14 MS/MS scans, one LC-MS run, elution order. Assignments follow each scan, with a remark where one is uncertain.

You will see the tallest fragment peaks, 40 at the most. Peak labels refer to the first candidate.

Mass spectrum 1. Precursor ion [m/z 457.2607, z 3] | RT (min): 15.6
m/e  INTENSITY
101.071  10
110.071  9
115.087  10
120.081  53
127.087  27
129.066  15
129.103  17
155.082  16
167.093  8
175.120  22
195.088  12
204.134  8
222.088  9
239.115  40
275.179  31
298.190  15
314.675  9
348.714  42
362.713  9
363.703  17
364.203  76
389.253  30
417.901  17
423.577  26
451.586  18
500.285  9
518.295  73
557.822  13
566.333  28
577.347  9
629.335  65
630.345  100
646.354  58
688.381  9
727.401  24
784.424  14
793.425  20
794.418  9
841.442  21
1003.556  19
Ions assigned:
175.120	y1
518.295	y4
646.354	y5
793.425	y6
1003.556	y8
566.333	y9²⁺
423.577	y10³⁺
239.115	b2
577.347	b5
362.713	b6²⁺
500.285	y4-H2O
314.675	y5-H2O²⁺
557.822	y9-NH3²⁺
451.586	precursor-NH3³⁺
629.335	internal PLFQE[+14.0157]
101.071	imm Q
110.071	imm H
120.081	imm F
Assignment: THKPLFQE[+14.0157]TVR, more likely than not, 75%
Neutral mass: 1368.760 Da

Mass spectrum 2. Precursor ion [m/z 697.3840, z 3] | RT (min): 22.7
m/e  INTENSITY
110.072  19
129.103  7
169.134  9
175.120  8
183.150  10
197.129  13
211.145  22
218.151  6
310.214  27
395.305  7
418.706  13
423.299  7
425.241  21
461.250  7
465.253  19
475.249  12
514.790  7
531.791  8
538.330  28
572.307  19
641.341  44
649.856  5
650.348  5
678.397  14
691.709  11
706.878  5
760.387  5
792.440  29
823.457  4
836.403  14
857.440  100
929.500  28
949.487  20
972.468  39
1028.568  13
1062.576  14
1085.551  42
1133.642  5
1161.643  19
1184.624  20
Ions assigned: nothing assigned
Assignment: unknown
Neutral mass: 2089.130 Da

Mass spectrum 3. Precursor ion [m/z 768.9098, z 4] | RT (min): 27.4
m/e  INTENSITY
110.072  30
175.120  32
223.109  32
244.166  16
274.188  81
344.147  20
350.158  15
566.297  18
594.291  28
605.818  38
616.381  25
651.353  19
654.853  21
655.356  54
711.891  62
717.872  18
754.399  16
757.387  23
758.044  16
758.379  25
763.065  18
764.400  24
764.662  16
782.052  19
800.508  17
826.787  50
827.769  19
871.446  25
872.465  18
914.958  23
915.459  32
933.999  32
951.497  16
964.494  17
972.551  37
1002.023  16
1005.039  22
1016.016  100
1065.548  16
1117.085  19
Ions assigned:
175.120	y1
616.381	y5
800.508	y7
972.551	y9
871.446	y16²⁺
914.958	y17²⁺
964.494	y18²⁺
344.147	b3
594.291	b5
758.379	b21³⁺
782.052	b22³⁺
754.399	b14-H2O²⁺
566.297	a5
764.400	precursor-H2O⁴⁺
110.072	imm H
915.459	y17²⁺ isotope
Assignment: VEDLHPDLILVSHGH[+15.9949]GDHLGDAIEIAKR, less likely, 10% or VEDLHPDLILVSH[+15.9949]GHGDHLGDAIEIAKR, less likely, 10% or VEDLHPDLILVSHGHGDH[+15.9949]LGDAIEIAKR, less likely, 10%
Neutral mass: 3071.610 Da

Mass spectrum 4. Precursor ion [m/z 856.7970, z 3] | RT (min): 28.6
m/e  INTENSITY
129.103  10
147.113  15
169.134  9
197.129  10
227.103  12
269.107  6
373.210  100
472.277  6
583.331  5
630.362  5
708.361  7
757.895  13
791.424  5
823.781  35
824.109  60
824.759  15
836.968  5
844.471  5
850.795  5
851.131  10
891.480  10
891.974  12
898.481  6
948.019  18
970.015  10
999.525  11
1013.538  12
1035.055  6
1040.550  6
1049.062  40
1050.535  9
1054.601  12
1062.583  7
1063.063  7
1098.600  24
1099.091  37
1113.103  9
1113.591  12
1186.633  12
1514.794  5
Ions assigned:
147.113	y1
373.210	y3
472.277	y4
844.471	y8
1054.601	y10
836.968	y15²⁺
970.015	y17²⁺
1062.583	y19²⁺
1113.103	y20²⁺
1186.633	y21²⁺
791.424	y21³⁺
823.781	y22³⁺
197.129	b2
630.362	b6
583.331	b10²⁺
1514.794	b13
757.895	b13²⁺
891.480	b16²⁺
948.019	b17²⁺
1013.538	b18²⁺
1049.062	b19²⁺
1098.600	b20²⁺
129.103	y1-H2O
1040.550	b19-NH3²⁺
169.134	a2
850.795	precursor-H2O³⁺
851.131	precursor-NH3³⁺
227.103	internal PE
824.109	y22³⁺ isotope
891.974	b16²⁺ isotope
Assignment: VPFTGKHELRDAYPLGLMAVPEK, more likely than not, 75%
Neutral mass: 2567.369 Da

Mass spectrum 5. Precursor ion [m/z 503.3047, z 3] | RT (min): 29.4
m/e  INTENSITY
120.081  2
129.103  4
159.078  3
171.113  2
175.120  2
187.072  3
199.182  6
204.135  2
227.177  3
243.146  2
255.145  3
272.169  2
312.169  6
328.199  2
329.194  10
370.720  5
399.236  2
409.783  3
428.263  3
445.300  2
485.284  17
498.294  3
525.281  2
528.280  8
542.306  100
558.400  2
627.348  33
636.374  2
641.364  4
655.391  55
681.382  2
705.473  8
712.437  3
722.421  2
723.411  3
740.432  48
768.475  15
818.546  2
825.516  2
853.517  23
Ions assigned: nothing assigned
Assignment: no reliable match
Neutral mass: 1506.892 Da

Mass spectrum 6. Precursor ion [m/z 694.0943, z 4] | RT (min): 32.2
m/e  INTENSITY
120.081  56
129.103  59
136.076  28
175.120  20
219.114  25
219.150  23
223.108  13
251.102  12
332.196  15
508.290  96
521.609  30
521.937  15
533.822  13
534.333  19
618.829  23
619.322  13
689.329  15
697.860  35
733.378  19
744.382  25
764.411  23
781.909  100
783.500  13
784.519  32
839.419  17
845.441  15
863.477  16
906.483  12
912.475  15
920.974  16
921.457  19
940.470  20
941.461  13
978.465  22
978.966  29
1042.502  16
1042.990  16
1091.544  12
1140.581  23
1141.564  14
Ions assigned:
175.120	y1
618.829	y11²⁺
697.860	y13²⁺
733.378	y14²⁺
781.909	y15²⁺
521.609	y15³⁺
839.419	y16²⁺
978.465	y18²⁺
1042.502	y19²⁺
219.114	b2
332.196	b3
120.081	imm F
136.076	imm Y
978.966	y18²⁺ isotope
Assignment: FALMNLQDYDPASAPGREAHTLAD[+14.0157]R, less likely, 20% or FALMNLQDYDPASAPGRE[+14.0157]AHTLADR, less likely, 10% or FALMNLQDYDPASAPGR[+14.0157]EAHTLADR, less likely, 5%
Neutral mass: 2772.348 Da

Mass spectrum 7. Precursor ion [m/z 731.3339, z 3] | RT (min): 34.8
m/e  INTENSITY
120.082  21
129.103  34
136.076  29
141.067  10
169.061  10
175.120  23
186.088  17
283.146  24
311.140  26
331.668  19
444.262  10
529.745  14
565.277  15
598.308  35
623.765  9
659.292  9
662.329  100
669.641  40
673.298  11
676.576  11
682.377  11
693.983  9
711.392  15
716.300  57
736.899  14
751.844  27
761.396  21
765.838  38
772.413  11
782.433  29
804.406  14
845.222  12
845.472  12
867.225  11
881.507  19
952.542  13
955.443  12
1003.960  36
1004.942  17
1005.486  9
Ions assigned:
175.120	y1
565.277	y5
662.329	y6
331.668	y6²⁺
761.396	y7
1003.960	y16²⁺
669.641	y16³⁺
186.088	b2
283.146	b3
716.300	b11²⁺
765.838	b12²⁺
169.061	b2-NH3
120.082	imm F
136.076	imm Y
Assignment: ANPYIFWKEEDVPGGFER and a calcium ion in place of two protons (+37.947 Da), position not fixed by the fragments, about even, 40%
Neutral mass: 2190.980 Da

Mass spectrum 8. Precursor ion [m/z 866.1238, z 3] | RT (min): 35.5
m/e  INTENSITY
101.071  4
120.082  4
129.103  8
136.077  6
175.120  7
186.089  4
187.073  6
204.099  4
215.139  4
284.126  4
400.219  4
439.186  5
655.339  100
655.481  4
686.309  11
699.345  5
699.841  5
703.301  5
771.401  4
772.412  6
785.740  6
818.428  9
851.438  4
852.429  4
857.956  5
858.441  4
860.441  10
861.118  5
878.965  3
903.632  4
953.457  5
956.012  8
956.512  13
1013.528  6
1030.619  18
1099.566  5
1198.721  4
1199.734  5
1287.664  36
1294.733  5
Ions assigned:
175.120	y1
953.457	y7
655.339	y10²⁺
956.012	y15²⁺
1013.528	y16²⁺
686.309	b6
1287.664	b11
215.139	a2
860.441	precursor-NH3³⁺
101.071	imm Q
120.082	imm F
136.077	imm Y
956.512	y15²⁺ isotope
Assignment: LD[+14.0157]RGDDFILLDVRTPEQFNYR, less likely, 20% or LDRGD[+14.0157]DFILLDVRTPEQFNYR, less likely, 10% or LDR[+14.0157]GDDFILLDVRTPEQFNYR, less likely, 5%
Neutral mass: 2595.350 Da

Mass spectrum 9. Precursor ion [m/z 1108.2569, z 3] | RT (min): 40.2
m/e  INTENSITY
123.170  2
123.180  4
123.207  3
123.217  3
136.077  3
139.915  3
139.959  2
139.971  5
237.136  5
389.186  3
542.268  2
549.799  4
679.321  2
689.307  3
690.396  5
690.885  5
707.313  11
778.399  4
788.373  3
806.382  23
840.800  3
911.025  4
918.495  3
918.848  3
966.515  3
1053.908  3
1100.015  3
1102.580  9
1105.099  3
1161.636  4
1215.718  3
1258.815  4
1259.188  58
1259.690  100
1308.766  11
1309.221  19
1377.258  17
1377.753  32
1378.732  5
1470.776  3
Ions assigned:
549.799	y9²⁺
690.396	y12²⁺
911.025	y16²⁺
1259.188	y22²⁺
1377.258	y24²⁺
707.313	b6
806.382	b7
966.515	y17-H2O²⁺
689.307	b6-H2O
788.373	b7-H2O
679.321	a6
1102.580	precursor-NH3³⁺
136.077	imm Y
1259.690	y22²⁺ isotope
1377.753	y24²⁺ isotope
Assignment: YGYSVHVPVLEEEVQLTPALPVGE[+14.0157]EELRR, less likely, 10% or YGYSVHVPVLEEEVQLTPALPVGEE[+14.0157]ELRR, less likely, 10% or YGYSVHVPVLEEEVQLTPALPVGEEE[+14.0157]LRR, less likely, 10% or YGYSVHVPVLEEEVQLTPALPVGEEELR[+14.0157]R, less likely, 5%
Neutral mass: 3321.749 Da

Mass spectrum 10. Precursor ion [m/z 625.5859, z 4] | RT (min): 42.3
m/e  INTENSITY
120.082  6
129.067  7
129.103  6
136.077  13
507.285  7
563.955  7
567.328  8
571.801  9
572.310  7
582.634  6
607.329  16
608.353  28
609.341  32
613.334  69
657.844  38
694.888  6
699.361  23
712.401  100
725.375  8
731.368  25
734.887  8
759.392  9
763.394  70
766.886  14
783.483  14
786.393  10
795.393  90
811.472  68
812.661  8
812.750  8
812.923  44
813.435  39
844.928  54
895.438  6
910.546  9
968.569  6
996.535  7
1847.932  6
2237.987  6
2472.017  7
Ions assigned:
507.285	y8²⁺
571.801	y9²⁺
607.329	y10²⁺
657.844	y11²⁺
731.368	y12²⁺
766.886	y13²⁺
795.393	y14²⁺
844.928	y15²⁺
613.334	b5
712.401	b6
811.472	b7
910.546	b8
725.375	y5-NH3
996.535	y8-NH3
699.361	y12-CH4SO²⁺
763.394	y14-CH4SO²⁺
786.393	y14-H2O²⁺
734.887	b14-H2O²⁺
129.067	internal GA
120.082	imm F
136.077	imm Y
Assignment: RLVEDVVVGAM[+15.9949]TAESALSYFR[+14.0157]R, less likely, 35%
Neutral mass: 2498.314 Da

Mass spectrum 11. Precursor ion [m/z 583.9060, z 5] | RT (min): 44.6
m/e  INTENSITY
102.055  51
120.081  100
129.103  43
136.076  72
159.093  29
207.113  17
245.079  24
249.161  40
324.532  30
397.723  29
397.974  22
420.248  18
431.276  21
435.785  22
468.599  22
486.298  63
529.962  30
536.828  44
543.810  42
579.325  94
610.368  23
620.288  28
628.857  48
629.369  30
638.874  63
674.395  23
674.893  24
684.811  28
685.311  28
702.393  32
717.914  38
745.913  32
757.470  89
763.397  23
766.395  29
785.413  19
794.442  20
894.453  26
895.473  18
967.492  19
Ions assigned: nothing assigned
Assignment: unknown
Neutral mass: 2914.494 Da

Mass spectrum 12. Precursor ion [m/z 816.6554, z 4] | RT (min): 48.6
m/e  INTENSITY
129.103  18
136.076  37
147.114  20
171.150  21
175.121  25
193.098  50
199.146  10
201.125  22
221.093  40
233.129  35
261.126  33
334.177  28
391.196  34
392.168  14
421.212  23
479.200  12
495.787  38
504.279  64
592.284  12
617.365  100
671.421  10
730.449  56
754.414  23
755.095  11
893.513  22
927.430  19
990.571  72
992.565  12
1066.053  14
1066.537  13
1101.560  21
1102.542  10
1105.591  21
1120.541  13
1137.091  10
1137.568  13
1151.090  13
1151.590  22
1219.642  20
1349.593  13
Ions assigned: nothing assigned
Assignment: no peptide assigned
Neutral mass: 3262.592 Da

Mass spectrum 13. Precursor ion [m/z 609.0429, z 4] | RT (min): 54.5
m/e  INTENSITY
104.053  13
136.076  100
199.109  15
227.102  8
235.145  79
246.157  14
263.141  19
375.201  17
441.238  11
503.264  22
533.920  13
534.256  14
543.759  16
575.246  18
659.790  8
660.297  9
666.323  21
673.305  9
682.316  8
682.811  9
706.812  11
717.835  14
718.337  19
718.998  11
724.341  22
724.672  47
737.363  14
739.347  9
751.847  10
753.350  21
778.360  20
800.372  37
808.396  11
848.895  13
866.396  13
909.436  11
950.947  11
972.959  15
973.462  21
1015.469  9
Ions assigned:
246.157	y2
375.201	y3
503.264	y4
666.323	y5
737.363	y6
808.396	y7
909.436	y8
659.790	y11²⁺
751.847	y13²⁺
800.372	y14²⁺
972.959	y17²⁺
263.141	b2
235.145	a2
199.109	internal PE-CO
227.102	internal PE
441.238	internal PETL
104.053	imm M
136.076	imm Y
660.297	y11²⁺ isotope
973.462	y17²⁺ isotope
Assignment: YVPETLMPALEELTAAYQEAR and a potassium ion in place of a proton (+37.956 Da), position not fixed by the fragments, highly likely, 90%
Neutral mass: 2432.142 Da

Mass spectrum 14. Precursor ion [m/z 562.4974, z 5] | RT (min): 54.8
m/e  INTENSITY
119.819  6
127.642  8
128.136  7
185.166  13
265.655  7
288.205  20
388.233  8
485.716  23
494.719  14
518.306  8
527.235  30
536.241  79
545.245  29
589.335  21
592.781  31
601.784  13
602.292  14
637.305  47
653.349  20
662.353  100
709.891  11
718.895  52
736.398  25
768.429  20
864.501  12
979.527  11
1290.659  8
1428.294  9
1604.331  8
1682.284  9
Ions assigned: nothing assigned
Assignment: unidentified
Neutral mass: 2807.451 Da

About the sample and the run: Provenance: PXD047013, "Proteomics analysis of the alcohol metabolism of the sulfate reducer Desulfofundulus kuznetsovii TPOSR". Sample organism: Desulfofundulus sp. TPOSR. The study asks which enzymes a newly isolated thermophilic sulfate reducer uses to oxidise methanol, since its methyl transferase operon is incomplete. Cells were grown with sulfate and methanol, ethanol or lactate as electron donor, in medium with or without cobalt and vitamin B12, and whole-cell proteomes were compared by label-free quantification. Recorded for this sample: strain: TPOSR (DSM 110707); genome: GCF_011393055.1; material: cells; treatment: lactate (20 mM) as electron donor; time: mid-exponential phase. The proteins were cleaved with trypsin. Run on Orbitrap Exploris 480, fragmented with HCD.